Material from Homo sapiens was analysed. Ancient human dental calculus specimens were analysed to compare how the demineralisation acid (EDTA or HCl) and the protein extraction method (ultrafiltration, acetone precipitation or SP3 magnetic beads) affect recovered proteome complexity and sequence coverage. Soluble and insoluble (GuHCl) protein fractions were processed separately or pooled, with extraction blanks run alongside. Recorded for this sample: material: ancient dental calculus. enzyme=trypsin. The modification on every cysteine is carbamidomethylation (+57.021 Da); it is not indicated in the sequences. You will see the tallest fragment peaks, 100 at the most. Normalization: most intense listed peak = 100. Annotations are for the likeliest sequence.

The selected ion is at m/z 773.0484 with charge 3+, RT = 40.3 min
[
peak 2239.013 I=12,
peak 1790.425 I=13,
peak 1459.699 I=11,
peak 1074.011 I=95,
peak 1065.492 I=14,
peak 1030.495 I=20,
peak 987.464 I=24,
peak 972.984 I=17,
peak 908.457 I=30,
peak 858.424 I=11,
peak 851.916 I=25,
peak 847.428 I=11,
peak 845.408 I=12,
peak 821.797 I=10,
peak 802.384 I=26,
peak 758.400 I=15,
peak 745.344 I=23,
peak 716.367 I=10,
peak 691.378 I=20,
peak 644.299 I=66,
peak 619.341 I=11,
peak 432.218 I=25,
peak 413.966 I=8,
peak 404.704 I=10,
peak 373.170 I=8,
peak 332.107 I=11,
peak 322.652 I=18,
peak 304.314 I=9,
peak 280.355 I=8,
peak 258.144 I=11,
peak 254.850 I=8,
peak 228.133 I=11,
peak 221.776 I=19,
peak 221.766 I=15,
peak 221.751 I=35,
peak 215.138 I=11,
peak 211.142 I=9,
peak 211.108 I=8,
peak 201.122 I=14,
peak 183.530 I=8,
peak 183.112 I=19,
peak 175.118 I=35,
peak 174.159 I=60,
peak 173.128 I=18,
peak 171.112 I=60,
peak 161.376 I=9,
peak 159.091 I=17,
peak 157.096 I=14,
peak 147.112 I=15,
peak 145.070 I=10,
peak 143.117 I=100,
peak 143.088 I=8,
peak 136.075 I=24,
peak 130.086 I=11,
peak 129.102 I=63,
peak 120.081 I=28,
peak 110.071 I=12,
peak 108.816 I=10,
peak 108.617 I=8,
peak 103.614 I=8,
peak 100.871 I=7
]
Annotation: y1 = 175.118; y3 = 432.218; y5 = 644.299; y5 2+ = 322.652; y6 = 745.344; y7 = 858.424; y8 = 987.464; y13 2+ = 802.384; y14 2+ = 851.916; y15 2+ = 908.457; y16 2+ = 972.984; y17 2+ = 1030.495; y18 2+ = 1074.011; b2 = 171.112; b3 = 258.144; b4 = 373.170; b13 = 1459.699; y18-NH3 2+ = 1065.492; a2 = 143.117; int(LT) = 215.138; int(SN[Deamidated]E) = 332.107; immonium F = 120.081
Peptide matches:
1. AVSN[Deamidated]EIVRFPTDQ[Deamidated]LTPDQER: high
Modifications: deamidation on N4 and deamidation on Q13; Formula: C99H157N27O37; Protein match: Myeloperoxidase (MPO, P05164); Protein positions: 229-248; Measured neutral mass: 2316.123 Da; Order taken from the database: A1-V2, R8-D12, P16-D17, Q18-E19